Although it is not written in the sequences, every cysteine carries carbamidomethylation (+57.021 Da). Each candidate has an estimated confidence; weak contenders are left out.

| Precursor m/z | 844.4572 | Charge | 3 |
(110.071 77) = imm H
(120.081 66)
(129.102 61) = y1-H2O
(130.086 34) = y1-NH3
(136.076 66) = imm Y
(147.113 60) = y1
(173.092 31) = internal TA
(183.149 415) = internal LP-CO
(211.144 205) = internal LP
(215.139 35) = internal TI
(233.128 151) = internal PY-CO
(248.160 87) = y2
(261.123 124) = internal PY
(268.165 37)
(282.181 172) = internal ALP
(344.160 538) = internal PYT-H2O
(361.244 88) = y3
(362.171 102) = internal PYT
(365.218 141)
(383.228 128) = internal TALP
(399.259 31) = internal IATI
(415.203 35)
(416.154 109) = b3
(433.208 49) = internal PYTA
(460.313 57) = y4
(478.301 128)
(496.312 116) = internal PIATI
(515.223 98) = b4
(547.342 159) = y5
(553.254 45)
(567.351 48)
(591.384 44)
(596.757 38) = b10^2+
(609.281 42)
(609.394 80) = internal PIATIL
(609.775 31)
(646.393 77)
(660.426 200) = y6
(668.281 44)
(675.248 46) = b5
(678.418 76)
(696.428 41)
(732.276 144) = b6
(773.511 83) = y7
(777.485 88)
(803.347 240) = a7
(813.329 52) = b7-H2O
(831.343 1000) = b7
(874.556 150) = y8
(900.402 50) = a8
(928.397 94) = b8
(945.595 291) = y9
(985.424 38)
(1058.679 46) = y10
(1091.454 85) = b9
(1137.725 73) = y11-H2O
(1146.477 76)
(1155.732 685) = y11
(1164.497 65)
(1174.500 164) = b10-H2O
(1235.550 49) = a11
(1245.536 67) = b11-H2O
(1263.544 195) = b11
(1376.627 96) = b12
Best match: YDHVCGVPYTALPIATILSVLTK, probability 99%
Mods: only the fixed ones
Cleavages seen: 20 of 22
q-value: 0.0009
Order not shown by the fragments: Y1-H3

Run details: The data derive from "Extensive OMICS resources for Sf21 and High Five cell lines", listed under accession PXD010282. Species in the dataset: Spodoptera frugiperda and Trichoplusia ni. Sample conditions: strain: Sf21; material: cells; extract: tryptic peptides, high pH reversed-phase prefractionated; method: MaxQuant Andromeda peak list, HCD FTMS. Cleavage enzyme: trypsin. Note that fragments of known charge are reported as if singly charged.